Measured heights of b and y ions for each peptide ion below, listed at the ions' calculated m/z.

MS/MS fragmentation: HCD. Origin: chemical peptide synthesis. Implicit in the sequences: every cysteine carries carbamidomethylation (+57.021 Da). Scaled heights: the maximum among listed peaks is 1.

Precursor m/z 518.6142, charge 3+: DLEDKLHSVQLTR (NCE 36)
m=175.119 i=0.23 "y1"
m=229.118 i=0.34 "b2"
m=276.167 i=0.08 "y2"
m=389.251 i=0.17 "y3"
m=420.738 i=0.27 "y7 2+"
m=426.217 i=0.06 "b7 2+"
m=469.733 i=0.02 "b8 2+"
m=477.280 i=0.10 "y8 2+"
m=517.309 i=0.51 "y4"
m=541.327 i=0.17 "y9 2+"
m=598.841 i=0.18 "y10 2+"
m=616.378 i=0.32 "y5"
m=663.362 i=0.30 "y11 2+"
m=703.410 i=1.00 "y6"
m=714.367 i=0.05 "b6"
m=840.469 i=0.78 "y7"
m=851.426 i=0.02 "b7"
m=953.553 i=0.24 "y8"

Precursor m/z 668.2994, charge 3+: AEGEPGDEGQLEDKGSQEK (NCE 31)
m=147.113 i=0.02 "y1"
m=201.087 i=0.22 "b2"
m=258.108 i=0.18 "b3"
m=276.155 i=0.03 "y2"
m=387.151 i=0.08 "b4"
m=484.204 i=0.03 "b5"
m=548.267 i=0.09 "y5"
m=609.802 i=0.03 "y11 2+"
m=674.323 i=0.04 "y12 2+"
m=676.362 i=0.06 "y6"
m=731.836 i=0.03 "y13 2+"
m=760.347 i=0.09 "y14 2+"
m=791.389 i=0.05 "y7"
m=808.874 i=1.00 "y15 2+"
m=901.906 i=0.13 "y17 2+"
m=1033.516 i=0.05 "y9"
m=1218.596 i=0.05 "y11"

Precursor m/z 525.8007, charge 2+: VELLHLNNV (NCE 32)
m=118.086 i=1.00 "y1"
m=229.118 i=0.68 "b2"
m=342.202 i=0.21 "b3"
m=410.240 i=0.12 "b7 2+"
m=592.345 i=0.28 "b5"
m=596.315 i=0.24 "y5"
m=819.472 i=0.23 "b7"
m=822.483 i=0.35 "y7"
m=933.515 i=0.22 "b8"
m=951.526 i=0.12 "y8"

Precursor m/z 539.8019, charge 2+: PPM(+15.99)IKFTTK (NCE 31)
m=147.113 i=0.24 "y1"
m=195.113 i=0.05 "b2"
m=248.160 i=0.15 "y2"
m=342.148 i=0.05 "b3"
m=349.208 i=0.05 "y3"
m=416.225 i=0.01 "b7 2+"
m=442.749 i=0.07 "y7 2+"
m=455.232 i=0.03 "b4"
m=466.749 i=0.04 "b8 2+"
m=491.276 i=1.00 "y8 2+"
m=496.277 i=0.09 "y4"
m=583.327 i=0.07 "b5"
m=624.372 i=0.09 "y5"
m=730.396 i=0.03 "b6"
m=737.456 i=0.11 "y6"
m=831.443 i=0.04 "b7"
m=884.491 i=0.09 "y7"
m=932.491 i=0.04 "b8"
m=981.544 i=0.18 "y8"

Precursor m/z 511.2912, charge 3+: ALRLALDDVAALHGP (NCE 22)
m=116.071 i=0.02 "y1"
m=173.092 i=0.02 "y2"
m=185.128 i=0.03 "b2"
m=247.640 i=0.02 "y5 2+"
m=283.158 i=0.10 "y6 2+"
m=310.151 i=0.09 "y3"
m=319.721 i=0.02 "b6 2+"
m=332.692 i=0.07 "y7 2+"
m=341.230 i=0.02 "b3"
m=377.235 i=0.06 "b7 2+"
m=390.206 i=0.01 "y8 2+"
m=423.235 i=0.16 "y4"
m=434.748 i=0.32 "b8 2+"
m=484.282 i=0.26 "b9 2+"
m=494.272 i=0.39 "y5"
m=519.801 i=0.11 "b10 2+"
m=525.351 i=0.07 "b5"
m=555.319 i=0.03 "b11 2+"
m=565.309 i=1.00 "y6"
m=638.435 i=0.10 "b6"
m=664.378 i=0.08 "y7"
m=674.373 i=0.01 "y13 2+"
m=680.391 i=0.03 "b13 2+"
m=708.902 i=0.02 "b14 2+"
m=753.462 i=0.07 "b7"
m=779.405 i=0.05 "y8"
m=868.489 i=0.68 "b8"
m=894.432 i=0.04 "y9"
m=967.557 i=0.10 "b9"
m=1038.594 i=0.01 "b10"

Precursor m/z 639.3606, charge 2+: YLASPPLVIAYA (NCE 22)
m=253.118 i=0.74 "y2"
m=277.155 i=0.26 "b2"
m=324.155 i=0.17 "y3"
m=348.192 i=0.10 "b3"
m=435.224 i=0.10 "b4"
m=437.239 i=0.14 "y4"
m=742.413 i=0.12 "b7"
m=841.482 i=0.51 "b8"
m=843.497 i=0.24 "y8"
m=930.529 i=0.06 "y9"
m=954.566 i=0.33 "b9"
m=1001.567 i=0.10 "y10"
m=1025.603 i=1.00 "b10"

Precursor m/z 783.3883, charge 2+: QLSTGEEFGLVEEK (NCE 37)
m=147.113 i=0.59 "y1"
m=242.150 i=0.55 "b2"
m=276.155 i=0.82 "y2"
m=329.182 i=0.27 "b3"
m=405.198 i=0.71 "y3"
m=504.266 i=1.00 "y4"
m=617.350 i=0.29 "y5"
m=674.372 i=0.92 "y6"
m=821.440 i=0.65 "y7"
m=950.483 i=0.35 "y8"
m=1079.526 i=0.12 "y9"
m=1136.547 i=0.47 "y10"
m=1237.595 i=0.16 "y11"
m=1324.627 i=0.24 "y12"

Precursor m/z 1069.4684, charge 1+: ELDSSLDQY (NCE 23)
m=243.134 i=0.03 "b2"
m=310.140 i=0.28 "y2"
m=358.161 i=0.09 "b3"
m=425.167 i=0.22 "y3"
m=445.193 i=0.14 "b4"
m=532.225 i=0.39 "b5"
m=538.251 i=0.32 "y4"
m=625.283 i=0.31 "y5"
m=645.309 i=0.60 "b6"
m=712.315 i=0.24 "y6"
m=760.336 i=1.00 "b7"
m=827.342 i=0.20 "y7"
m=888.395 i=0.97 "b8"
m=940.426 i=0.02 "y8"

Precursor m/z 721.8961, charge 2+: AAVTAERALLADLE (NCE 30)
m=143.081 i=0.12 "b2"
m=148.060 i=0.27 "y1"
m=242.150 i=0.18 "b3"
m=261.145 i=0.51 "y2"
m=343.198 i=0.13 "b4"
m=376.171 i=0.11 "y3"
m=385.711 i=0.06 "b8 2+"
m=414.235 i=0.04 "b5"
m=442.253 i=0.07 "b9 2+"
m=447.209 i=0.10 "y4"
m=498.795 i=0.05 "b10 2+"
m=560.293 i=0.06 "y5"
m=591.828 i=0.04 "b12 2+"
m=699.378 i=0.12 "b7"
m=770.416 i=0.18 "b8"
m=883.500 i=0.54 "b9"
m=900.515 i=0.08 "y8"
m=996.584 i=0.47 "b10"
m=1029.557 i=0.06 "y9"
m=1067.621 i=0.38 "b11"
m=1100.595 i=0.13 "y10"
m=1182.648 i=1.00 "b12"
m=1201.642 i=0.15 "y11"
m=1295.732 i=0.09 "b13"
m=1300.711 i=0.04 "y12"

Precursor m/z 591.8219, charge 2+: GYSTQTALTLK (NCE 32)
m=147.113 i=0.40 "y1"
m=221.092 i=1.00 "b2"
m=260.197 i=0.30 "y2"
m=308.124 i=0.28 "b3"
m=361.245 i=0.65 "y3"
m=387.740 i=0.07 "y7 2+"
m=409.172 i=0.02 "b4"
m=438.263 i=0.06 "y8 2+"
m=474.329 i=0.31 "y4"
m=545.366 i=0.35 "y5"
m=646.413 i=0.85 "y6"
m=774.472 i=0.45 "y7"
m=875.520 i=0.39 "y8"
m=962.552 i=0.80 "y9"

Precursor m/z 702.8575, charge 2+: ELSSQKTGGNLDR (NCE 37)
m=175.119 i=0.46 "y1"
m=243.134 i=0.19 "b2"
m=290.146 i=0.06 "y2"
m=330.166 i=0.04 "b3"
m=403.230 i=0.04 "y3"
m=416.214 i=0.04 "b8 2+"
m=417.198 i=0.02 "b4"
m=430.733 i=0.06 "y8 2+"
m=494.762 i=0.02 "y9 2+"
m=517.273 i=0.03 "y4"
m=538.278 i=0.06 "y10 2+"
m=574.294 i=0.10 "y5"
m=581.794 i=0.10 "y11 2+"
m=631.316 i=0.52 "y6"
m=638.336 i=0.05 "y12 2+"
m=732.363 i=1.00 "y7"
m=774.399 i=0.02 "b7"
m=860.458 i=0.53 "y8"
m=988.517 i=0.16 "y9"
m=1075.549 i=0.17 "y10"
m=1162.581 i=0.27 "y11"

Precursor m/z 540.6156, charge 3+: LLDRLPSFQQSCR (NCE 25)
m=175.119 i=0.02 "y1"
m=227.175 i=0.14 "b2"
m=275.624 i=0.03 "y4 2+"
m=306.197 i=0.01 "b5 2+"
m=335.150 i=0.04 "y2"
m=339.653 i=0.07 "y5 2+"
m=342.202 i=0.01 "b3"
m=354.724 i=0.04 "b6 2+"
m=398.240 i=0.04 "b7 2+"
m=413.187 i=0.08 "y6 2+"
m=422.182 i=0.28 "y3"
m=471.774 i=0.07 "b8 2+"
m=498.303 i=0.04 "b4"
m=505.230 i=0.09 "y8 2+"
m=535.803 i=0.14 "b9 2+"
m=550.240 i=0.50 "y4"
m=561.772 i=0.01 "y9 2+"
m=599.833 i=0.06 "b10 2+"
m=611.388 i=0.14 "b5"
m=639.822 i=0.06 "y10 2+"
m=678.299 i=0.27 "y5"
m=697.336 i=1.00 "y11 2+"
m=753.878 i=0.39 "y12 2+"
m=795.472 i=0.18 "b7"
m=825.367 i=0.05 "y6"
m=912.399 i=0.03 "y7"
m=942.541 i=0.15 "b8"
m=1009.452 i=0.02 "y8"
m=1070.599 i=0.04 "b9"

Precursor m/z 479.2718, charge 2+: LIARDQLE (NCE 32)
m=148.060 i=0.26 "y1"
m=227.175 i=0.10 "b2"
m=261.145 i=0.07 "y2"
m=349.203 i=0.03 "b6 2+"
m=454.314 i=0.02 "b4"
m=569.341 i=0.07 "b5"
m=660.331 i=0.05 "y5"
m=697.399 i=0.43 "b6"
m=731.368 i=1.00 "y6"
m=810.483 i=0.11 "b7"
m=844.452 i=0.22 "y7"

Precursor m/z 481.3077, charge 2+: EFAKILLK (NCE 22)
m=147.113 i=0.98 "y1"
m=260.197 i=0.40 "y2"
m=277.118 i=0.38 "b2"
m=307.734 i=0.04 "y5 2+"
m=343.252 i=0.16 "y6 2+"
m=348.155 i=0.08 "b3"
m=373.281 i=0.28 "y3"
m=416.786 i=0.73 "y7 2+"
m=476.250 i=0.07 "b4"
m=486.365 i=0.39 "y4"
m=589.334 i=0.08 "b5"
m=614.460 i=0.24 "y5"
m=685.497 i=1.00 "y6"
m=702.419 i=0.22 "b6"
m=815.503 i=0.44 "b7"
m=832.565 i=0.05 "y7"